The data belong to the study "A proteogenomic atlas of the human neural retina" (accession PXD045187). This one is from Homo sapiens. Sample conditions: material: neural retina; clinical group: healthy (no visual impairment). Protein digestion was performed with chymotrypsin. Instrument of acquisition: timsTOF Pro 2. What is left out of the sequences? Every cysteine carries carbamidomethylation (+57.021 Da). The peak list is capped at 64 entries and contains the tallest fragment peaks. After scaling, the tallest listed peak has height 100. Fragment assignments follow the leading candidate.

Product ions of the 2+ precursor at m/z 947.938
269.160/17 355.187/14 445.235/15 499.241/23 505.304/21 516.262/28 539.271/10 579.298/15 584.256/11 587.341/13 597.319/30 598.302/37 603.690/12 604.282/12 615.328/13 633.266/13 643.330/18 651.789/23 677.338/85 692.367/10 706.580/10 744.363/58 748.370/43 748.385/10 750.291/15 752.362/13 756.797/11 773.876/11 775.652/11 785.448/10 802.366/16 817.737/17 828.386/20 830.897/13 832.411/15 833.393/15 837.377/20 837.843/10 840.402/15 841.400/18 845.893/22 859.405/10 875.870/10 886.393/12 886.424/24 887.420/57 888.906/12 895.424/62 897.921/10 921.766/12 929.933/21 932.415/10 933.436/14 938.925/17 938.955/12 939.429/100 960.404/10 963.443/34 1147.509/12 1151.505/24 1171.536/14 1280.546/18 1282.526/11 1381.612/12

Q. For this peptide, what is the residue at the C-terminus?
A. The residue is serine (S).

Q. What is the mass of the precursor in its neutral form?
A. The calculation (m/z − 1.00728) × 2 returns 1893.861 Da.

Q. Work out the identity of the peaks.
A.
y7	677.34
y8 +A	748.37
y10 +SQ	963.44
y12 +ST	1151.51
y13 +E	1280.55
y18++	840.40
b6	516.26
b7 +V	615.33
b8 +E	744.36
b10 +ST	932.42
b12 +SQ	1147.51
b16++	773.88
b17++ +G	802.37
b18++ +S	845.89
b19++ +V	895.42
y9-NH3	859.41
y19-NH3++	888.91
b7-H2O	597.32
b7-NH3	598.30
b18-NH3++	837.38
b19-H2O++	886.42
precursor-H2O++	938.93
precursor-NH3++	939.43

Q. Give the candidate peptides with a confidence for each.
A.
- TNATGAVESTSQAGDRGSVS (99%)

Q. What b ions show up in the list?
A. b6, b7, b8, b10, b12, b16, b17, b18 and b19.

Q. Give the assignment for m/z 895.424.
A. It is b19++ at m/z 895.424: the first 19 residues (TNATGAVESTSQAGDRGSV), charge 2+.

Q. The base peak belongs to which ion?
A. m/z 939.429 is assigned as precursor-NH3++, that is, the whole peptide after loss of ammonia.